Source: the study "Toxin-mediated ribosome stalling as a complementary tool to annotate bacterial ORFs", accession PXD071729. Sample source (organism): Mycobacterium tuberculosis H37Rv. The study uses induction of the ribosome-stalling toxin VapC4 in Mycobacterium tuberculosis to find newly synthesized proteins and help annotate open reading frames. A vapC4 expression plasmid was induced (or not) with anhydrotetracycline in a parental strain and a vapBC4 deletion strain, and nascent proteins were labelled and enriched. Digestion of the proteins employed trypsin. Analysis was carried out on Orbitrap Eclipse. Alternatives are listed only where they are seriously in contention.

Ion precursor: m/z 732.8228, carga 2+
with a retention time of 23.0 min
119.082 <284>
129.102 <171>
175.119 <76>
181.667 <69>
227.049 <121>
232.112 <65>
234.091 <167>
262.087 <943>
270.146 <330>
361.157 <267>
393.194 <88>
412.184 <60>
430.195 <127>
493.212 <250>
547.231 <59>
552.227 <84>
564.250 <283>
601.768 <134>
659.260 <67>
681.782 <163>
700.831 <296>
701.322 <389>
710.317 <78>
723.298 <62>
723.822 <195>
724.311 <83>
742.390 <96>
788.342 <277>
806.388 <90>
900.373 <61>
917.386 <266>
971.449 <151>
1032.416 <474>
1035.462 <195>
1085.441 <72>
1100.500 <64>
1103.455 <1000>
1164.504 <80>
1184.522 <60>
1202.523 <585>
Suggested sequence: GDKEGGDGAAVDAM[Oxidation]R [0.90]
PTMs: oxidation on M14; Elemental formula: C56H93N19O25S; Monoisotopic mass: 1463.6311 Da; Error: -0.0 ppm; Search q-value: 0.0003; Protein: Fructose-1,6-bisphosphatase class 2 (glpX, P9WN21); Location: 55-69; Measured neutral mass: 1463.631 Da; Order not shown by the fragments: G1-K3, G5-D7, G8-D12, A13-M14
Ion assignments: precursor-CH4SO++ (700.831) | y11+ (1035.462) | precursor-H2O++ (723.822) | b4+ (430.195) | y8-CH4SO+ (742.390) | y8+ (806.388) | y3+ (393.194) | precursor-NH3++ (724.311) | y12+ (1164.504) | y1+ (175.119) | b7+ (659.260) | y12-CH4SO+ (1100.500) | b4-H2O+ (412.184)
Another precursor seems to contribute: TC[Carbamidomethyl]VADESHAGC[Carbamidomethyl]EK, charge 2, m/z 732.30; its peaks: b2+ (262.087) | b3+ (361.157) | y4+ (493.212) | y5+ (564.250) | y7+ (788.342) | y8+ (917.386) | y9+ (1032.416) | y10+ (1103.455) | y11+ (1202.523)